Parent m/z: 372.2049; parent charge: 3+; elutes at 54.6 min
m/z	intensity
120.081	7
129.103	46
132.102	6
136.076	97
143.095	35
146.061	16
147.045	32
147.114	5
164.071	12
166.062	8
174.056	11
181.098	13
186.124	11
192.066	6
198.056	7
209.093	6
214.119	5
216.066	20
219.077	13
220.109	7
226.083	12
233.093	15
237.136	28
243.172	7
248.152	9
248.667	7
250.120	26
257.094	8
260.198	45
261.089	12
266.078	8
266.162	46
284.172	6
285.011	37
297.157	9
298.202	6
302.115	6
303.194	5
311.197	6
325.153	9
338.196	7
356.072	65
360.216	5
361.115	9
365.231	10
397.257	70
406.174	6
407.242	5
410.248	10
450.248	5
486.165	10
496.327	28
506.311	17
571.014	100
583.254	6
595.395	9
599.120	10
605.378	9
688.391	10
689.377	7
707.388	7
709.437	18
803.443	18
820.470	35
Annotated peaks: 132.102 (y1 +L), 260.198 (y2 +K), 397.257 (y3 +H), 496.327 (y4 +V), 248.667 (y4++), 595.395 (y5 +V), 298.202 (y5++), 709.437 (y6 +N), 406.174 (b3 +NYQ), 243.172 (y2-NH3), 820.470 (y7-NH3), 261.089 (b2-NH3), 250.120 (a2), 365.231 (internal VHK), 450.248 (internal NVVH), 136.076 (immonium Y)
Peptide call: NYQNVVHKL
Confidence: 0.99
Could also be: n/a
Modified residues: none; Molecular formula: C50H79N15O14; Mass error: -0.2 ppm; Intensity explained: 34%; Bonds covered: 6 of 8; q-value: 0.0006; Protein match: Zinc finger MYM-type protein 4 (ZMYM4, Q5VZL5); Taxon: Homo sapiens; Precursor neutral mass: 1113.593 Da; Order not fixed by the main ion series: N1-Q3

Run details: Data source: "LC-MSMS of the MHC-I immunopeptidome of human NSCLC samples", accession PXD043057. Organism of origin: Homo sapiens. Experimental condition: material: lung tumor tissue; clinical group: non-small cell lung carcinoma; extract: MHC class I immunoprecipitation (W6/32), eluted peptides. Proteolytic digestion was not part of the sample preparation. Instrument for these spectra: orbitrap.